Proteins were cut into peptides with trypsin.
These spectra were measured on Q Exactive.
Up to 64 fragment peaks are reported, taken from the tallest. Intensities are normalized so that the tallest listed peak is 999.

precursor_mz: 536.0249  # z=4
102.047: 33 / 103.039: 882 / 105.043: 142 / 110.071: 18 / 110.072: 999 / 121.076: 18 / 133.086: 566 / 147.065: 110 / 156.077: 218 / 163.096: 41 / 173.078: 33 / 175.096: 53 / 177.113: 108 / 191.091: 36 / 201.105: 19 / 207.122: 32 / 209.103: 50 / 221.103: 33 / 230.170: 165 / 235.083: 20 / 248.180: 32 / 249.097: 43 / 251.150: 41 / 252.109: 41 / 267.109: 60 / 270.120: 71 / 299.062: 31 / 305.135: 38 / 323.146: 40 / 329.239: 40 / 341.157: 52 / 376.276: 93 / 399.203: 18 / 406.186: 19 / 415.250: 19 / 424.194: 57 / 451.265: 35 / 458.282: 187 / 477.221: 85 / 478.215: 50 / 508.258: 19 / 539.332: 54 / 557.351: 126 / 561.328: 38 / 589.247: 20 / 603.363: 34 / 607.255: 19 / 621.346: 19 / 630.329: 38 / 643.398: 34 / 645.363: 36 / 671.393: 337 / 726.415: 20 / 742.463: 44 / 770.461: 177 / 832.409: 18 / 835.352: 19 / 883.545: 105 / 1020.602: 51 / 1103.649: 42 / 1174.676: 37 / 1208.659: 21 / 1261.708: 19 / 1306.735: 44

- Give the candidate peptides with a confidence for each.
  {"[TMT6plex]-VEVNVIHTANPMEHANH": "99%"}

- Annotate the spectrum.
  immonium H: 110.072
y1: 156.077
int(HA): 209.103
cleaved tag: 230.170
int(EH-H2O): 249.097
int(IH): 251.150
y2-H2O: 252.109
int(EH): 267.109
y2: 270.120
y3-H2O: 323.146
b1: 329.239
y3: 341.157
int(HTAN): 424.194
int(VIHT): 451.265
b2: 458.282
y4: 478.215
b3: 557.351
b8^2: 561.328
y5-H2O: 589.247
y5: 607.255
a4: 643.398
b10-NH3^2: 645.363
b4: 671.393
a5: 742.463
b5: 770.461
y7: 835.352
b6: 883.545
b7: 1020.602
b8-H2O: 1103.649
b9-H2O: 1174.676
b10: 1306.735

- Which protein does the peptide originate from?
  Calsyntenin-1 (CLSTN1, O94985), residues 808 to 824.